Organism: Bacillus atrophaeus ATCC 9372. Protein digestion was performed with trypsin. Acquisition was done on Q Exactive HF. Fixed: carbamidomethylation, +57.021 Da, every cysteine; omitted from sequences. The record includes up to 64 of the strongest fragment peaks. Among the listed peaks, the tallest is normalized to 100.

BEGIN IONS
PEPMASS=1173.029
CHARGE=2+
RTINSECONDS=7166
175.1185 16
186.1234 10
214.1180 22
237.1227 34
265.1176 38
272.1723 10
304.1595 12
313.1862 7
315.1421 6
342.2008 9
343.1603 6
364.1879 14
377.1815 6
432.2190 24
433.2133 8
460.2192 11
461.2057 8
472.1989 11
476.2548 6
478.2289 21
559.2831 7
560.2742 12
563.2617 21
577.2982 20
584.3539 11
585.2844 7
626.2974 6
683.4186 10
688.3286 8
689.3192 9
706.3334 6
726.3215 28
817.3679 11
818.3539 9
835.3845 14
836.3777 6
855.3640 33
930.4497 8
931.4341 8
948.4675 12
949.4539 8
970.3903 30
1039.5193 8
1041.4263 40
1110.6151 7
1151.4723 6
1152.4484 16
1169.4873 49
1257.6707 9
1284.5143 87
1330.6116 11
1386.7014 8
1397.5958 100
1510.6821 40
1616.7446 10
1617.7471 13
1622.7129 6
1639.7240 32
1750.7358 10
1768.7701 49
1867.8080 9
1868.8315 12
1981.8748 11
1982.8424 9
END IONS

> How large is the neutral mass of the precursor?
Neutral mass = 2 × (m/z − 1.00728) = 2344.043 Da.

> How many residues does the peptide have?
19 residues long.

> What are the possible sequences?
TYVNVEEILDQADEYMQER
Certainty: 0.99

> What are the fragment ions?
y1	175.1185
internal-VN-CO	186.1234
internal-VN	214.1180
a2	237.1227
b2	265.1176
y2	304.1595
internal-VNV	313.1862
internal-ILD	342.2008
internal-NVE	343.1603
b3	364.1879
internal-YVN	377.1815
y3	432.2190
b4-H2O	460.2192
b4-NH3	461.2057
internal-NVEE	472.1989
b4	478.2289
b5-H2O	559.2831
b5-NH3	560.2742
y4	563.2617
b5	577.2982
b6-H2O	688.3286
b6-NH3	689.3192
b6	706.3334
y5	726.3215
b7-H2O	817.3679
b7-NH3	818.3539
b7	835.3845
y6	855.3640
b8-H2O	930.4497
b8-NH3	931.4341
b8	948.4675
y7	970.3903
y8	1041.4263
y9-H2O	1151.4723
y9	1169.4873
y10	1284.5143
y11	1397.5958
y12	1510.6821
y13	1639.7240
y14	1768.7701
y16	1981.8748

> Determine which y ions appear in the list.
y1, y2, y3, y4, y5, y6, y7, y8, y9, y10, y11, y12, y13, y14 and y16.